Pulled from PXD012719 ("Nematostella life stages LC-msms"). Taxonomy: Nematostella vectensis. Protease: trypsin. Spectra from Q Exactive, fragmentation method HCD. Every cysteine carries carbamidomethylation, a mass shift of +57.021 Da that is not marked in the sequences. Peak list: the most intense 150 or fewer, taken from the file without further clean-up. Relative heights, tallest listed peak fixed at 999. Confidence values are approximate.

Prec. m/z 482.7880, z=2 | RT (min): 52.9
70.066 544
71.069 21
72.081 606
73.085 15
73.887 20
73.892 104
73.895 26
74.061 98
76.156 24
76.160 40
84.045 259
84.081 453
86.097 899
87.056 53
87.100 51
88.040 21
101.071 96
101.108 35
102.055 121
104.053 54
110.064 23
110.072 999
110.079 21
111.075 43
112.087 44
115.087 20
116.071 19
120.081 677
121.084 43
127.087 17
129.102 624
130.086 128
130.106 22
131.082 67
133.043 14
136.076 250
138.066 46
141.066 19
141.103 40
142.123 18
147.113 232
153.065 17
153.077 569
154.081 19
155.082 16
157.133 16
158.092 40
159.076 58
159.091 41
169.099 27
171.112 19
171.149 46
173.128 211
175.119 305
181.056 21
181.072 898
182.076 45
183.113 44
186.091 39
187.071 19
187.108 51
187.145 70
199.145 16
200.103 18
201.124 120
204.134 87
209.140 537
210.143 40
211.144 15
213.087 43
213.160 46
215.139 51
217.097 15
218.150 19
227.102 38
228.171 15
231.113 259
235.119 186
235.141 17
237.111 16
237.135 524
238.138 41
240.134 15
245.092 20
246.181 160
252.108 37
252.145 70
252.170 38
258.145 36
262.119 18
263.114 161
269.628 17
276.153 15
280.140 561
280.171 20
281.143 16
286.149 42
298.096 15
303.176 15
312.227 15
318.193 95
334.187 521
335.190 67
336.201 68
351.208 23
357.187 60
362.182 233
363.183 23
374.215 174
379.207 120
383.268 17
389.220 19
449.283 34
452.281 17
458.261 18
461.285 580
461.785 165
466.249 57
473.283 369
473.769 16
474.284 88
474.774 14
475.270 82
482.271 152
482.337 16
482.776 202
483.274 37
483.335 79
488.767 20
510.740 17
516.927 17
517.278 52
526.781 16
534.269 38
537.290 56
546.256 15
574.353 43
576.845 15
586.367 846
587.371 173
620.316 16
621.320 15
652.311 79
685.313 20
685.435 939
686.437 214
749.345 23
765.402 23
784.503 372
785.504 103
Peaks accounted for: 72.081 (imm V), 73.085 (imm V M+1), 86.097 (imm L/I), 87.100 (imm L/I M+1), 110.072 (imm H), 111.075 (imm H M+1), 112.087 (imm R-NH3), 153.077 (a1), 154.081 (a1 M+1), 158.092 (y1-NH3), 171.112 (int GL), 171.149 (int VV-CO), 175.119 (y1), 181.072 (b1), 182.076 (b1 M+1), 199.145 (int VV), 252.145 (a2), 280.140 (b2), 281.143 (b2 M+1), 379.207 (b3), 586.367 (y6), 587.371 (y6 M+1), 685.435 (y7), 686.437 (y7 M+1), 784.503 (y8), 785.504 (y8 M+1)
Interpretation: [+43.0058]-HVVVGLAAR (prob. 0.75)
Neutral mass: 963.561 Da